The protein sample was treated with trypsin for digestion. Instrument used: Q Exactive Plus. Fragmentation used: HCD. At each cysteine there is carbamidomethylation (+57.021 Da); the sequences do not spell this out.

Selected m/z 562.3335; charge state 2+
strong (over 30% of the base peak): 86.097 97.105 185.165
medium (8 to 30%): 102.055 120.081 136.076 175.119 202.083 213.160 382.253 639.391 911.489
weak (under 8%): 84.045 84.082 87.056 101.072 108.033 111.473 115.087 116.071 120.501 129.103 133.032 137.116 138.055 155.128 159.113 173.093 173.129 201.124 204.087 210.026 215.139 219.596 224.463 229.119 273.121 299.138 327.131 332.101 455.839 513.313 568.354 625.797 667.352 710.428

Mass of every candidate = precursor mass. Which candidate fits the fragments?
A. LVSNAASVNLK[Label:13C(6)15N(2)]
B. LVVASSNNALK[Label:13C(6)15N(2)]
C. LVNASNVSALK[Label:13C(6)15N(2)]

A
The b and y ion matches total 6 for A, 3 for B and 4 for C.

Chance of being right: 99%
Fragment ions: y1 at 155.128, y3 at 382.253, y5 at 568.354, y6 at 639.391, y7 at 710.428, b2 at 213.160, y1-H2O at 137.116, a2 at 185.165, SN internal at 202.083, SNA internal at 273.121, imm L/I at 86.097, imm N at 87.056